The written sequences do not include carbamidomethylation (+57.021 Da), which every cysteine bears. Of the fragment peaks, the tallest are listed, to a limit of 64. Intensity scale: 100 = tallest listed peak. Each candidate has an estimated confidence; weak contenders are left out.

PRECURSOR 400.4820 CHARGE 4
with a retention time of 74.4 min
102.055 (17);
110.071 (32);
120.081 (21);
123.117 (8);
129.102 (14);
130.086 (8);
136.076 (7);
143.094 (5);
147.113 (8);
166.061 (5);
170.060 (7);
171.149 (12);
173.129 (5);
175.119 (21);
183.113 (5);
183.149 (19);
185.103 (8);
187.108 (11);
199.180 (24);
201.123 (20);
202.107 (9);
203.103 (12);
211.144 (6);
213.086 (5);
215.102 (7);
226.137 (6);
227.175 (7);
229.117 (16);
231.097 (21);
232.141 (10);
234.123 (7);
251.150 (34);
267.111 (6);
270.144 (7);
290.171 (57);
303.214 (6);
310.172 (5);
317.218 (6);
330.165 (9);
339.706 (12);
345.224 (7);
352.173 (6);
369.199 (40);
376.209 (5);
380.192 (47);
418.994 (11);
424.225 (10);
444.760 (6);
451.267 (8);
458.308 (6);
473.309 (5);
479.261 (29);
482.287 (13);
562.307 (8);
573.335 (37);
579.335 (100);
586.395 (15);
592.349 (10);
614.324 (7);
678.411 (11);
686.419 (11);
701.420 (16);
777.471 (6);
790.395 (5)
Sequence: LHEVLTEVVPIHGR
Assignment confidence: near certain, 99%
Modified residues: none
Monoisotopic mass: 1597.8940 Da
Error: +3.0 ppm
Intensity explained: 62%
Backbone bonds with an ion: 11 of 13
Protein's organism: Homo sapiens
Observed mass: 1597.899 Da
Assignments: y5 = 579.335, y5²⁺ = 290.171, b3 = 380.192, y3 = 369.199, b2 = 251.150, imm H = 110.071, b4 = 479.261, y1 = 175.119, internal-TE = 231.097, internal-EV-CO = 201.123, internal-PI-CO = 183.149, imm E = 102.055, internal-EV = 229.117, y4 = 482.287, internal-TE-CO = 203.103, y6²⁺ = 339.706, b5 = 592.349, y2 = 232.141, internal-TEV = 330.165, y3²⁺ = 185.103, y5-NH3 = 562.307, a4 = 451.267, y7 = 777.471, internal-HE = 267.111, internal-PI = 211.144, y3-NH3 = 352.173, y8-H2O²⁺ = 444.760, internal-TE-H2O = 213.086

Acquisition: The origin of the sample is Homo sapiens. Recorded for this sample: material: ejaculated spermatozoa. Proteolysis was carried out with trypsin. Tandem mass spectra were obtained by HCD.